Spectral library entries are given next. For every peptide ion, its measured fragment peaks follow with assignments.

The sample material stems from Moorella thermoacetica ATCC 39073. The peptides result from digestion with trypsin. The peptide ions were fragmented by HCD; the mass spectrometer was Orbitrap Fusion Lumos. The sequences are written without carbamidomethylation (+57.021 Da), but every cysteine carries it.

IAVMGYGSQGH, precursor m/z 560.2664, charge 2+
(1021.541,5)
(1007.458,4)
(1006.441,19) [y10]
(935.404,32) [y9]
(909.452,9)
(908.451,3)
(906.511,4)
(894.432,18)
(861.482,4)
(836.337,74) [y8]
(833.440,4)
(828.362,6)
(818.313,6)
(766.376,7)
(765.388,8)
(750.423,6)
(705.296,100) [y7]
(695.337,4)
(688.276,5) [y7-NH3]
(687.285,8) [y7-H2O]
(681.286,5)
(676.405,3)
(666.323,11)
(662.400,4)
(648.272,23) [y6]
(603.359,6)
(602.354,4)
(566.282,4)
(563.316,4)
(503.261,4)
(485.211,37) [y5]
(467.200,7) [y5-H2O]
(428.190,13) [y4]
(418.672,5) [y8++]
(356.220,5)
(341.152,9)
(324.132,8) [y3-NH3]
(288.138,4) [int VMG]
(284.197,38) [b3]
(282.143,4)
(270.107,4)
(265.120,4)
(246.156,18)
(243.135,4)
(239.176,16)
(231.116,7) [int VM]
(227.176,9)
(215.140,5)
(213.100,21) [y2]
(210.124,4)
(203.122,20) [int VM-CO]
(199.181,18)
(185.129,89) [b2]
(185.092,4)
(182.129,10)
(175.119,9)
(171.113,5) [int AV]
(157.134,38) [a2]
(156.077,19) [y1]
(155.118,10)
(143.118,7) [int AV-CO]
(136.076,11) [Imm-Y]
(129.103,4)
(110.072,5) [Imm-H]
Est. probability: 0.99

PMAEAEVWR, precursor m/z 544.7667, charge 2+
(991.467,54) [y8]
(919.485,7)
(904.436,4)
(888.563,7)
(860.427,100) [y7]
(789.391,28) [y6]
(740.323,8)
(707.357,7)
(685.393,5)
(676.323,6)
(660.348,25) [y5]
(634.401,7)
(633.402,5)
(602.344,4)
(593.253,15)
(589.313,8) [y4]
(547.282,6)
(535.744,19)
(535.324,16)
(535.249,14)
(526.731,6)
(523.783,5)
(522.241,18)
(521.323,4)
(513.235,8)
(503.270,5)
(486.740,8)
(480.206,18)
(478.228,18)
(477.733,7)
(464.730,7)
(460.273,6) [y3]
(457.203,11)
(456.703,4)
(423.665,5)
(422.691,4)
(414.164,4)
(372.226,8)
(349.183,8)
(344.172,6) [y2-NH3]
(317.223,4)
(300.154,12) [int AEV]
(253.093,4)
(242.150,7)
(229.099,18) [b2]
(213.160,8)
(201.106,38) [a2]
(199.180,4)
(185.165,10)
(178.252,8)
(175.119,22) [y1]
(159.092,5) [Imm-W]
(158.092,5) [y1-NH3]
(157.097,4)
(155.081,8)
(153.102,29)
(147.113,10)
(141.103,4)
(136.076,6)
(130.087,6)
(129.102,11)
(126.092,18)
(120.081,23)
(110.072,6)
Est. probability: 0.99